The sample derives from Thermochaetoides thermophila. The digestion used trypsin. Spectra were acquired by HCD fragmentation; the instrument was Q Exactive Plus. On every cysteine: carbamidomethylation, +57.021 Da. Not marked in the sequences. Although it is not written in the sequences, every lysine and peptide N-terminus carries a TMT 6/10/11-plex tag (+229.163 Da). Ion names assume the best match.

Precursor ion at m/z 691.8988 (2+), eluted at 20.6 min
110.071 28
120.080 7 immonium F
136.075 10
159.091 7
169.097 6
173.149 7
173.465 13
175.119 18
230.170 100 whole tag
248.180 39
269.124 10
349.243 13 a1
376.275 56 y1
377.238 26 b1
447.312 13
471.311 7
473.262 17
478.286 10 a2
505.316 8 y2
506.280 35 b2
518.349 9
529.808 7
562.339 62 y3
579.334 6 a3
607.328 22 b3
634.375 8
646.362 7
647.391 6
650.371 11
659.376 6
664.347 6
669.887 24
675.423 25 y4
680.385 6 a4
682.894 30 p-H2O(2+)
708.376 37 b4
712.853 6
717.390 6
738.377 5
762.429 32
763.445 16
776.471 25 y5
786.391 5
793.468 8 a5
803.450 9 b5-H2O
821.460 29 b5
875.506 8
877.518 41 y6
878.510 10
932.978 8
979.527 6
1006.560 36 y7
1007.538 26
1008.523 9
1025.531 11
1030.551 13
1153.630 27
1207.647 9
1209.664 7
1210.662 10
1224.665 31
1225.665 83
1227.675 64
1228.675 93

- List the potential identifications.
  1. FETTIGEK | 99%

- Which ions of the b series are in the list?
  b1, b2, b3, b4 and b5.

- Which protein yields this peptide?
  Swiss Army Knife RNA repair protein HAD domain-containing protein (CTHT_0048850, G0SB46, Chaetomium thermophilum), residues 456 to 463.

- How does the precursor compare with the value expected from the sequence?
  Error -2.0 ppm vs. calculated m/z 691.9002.

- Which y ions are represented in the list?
  y1, y2, y3, y4, y5, y6 and y7.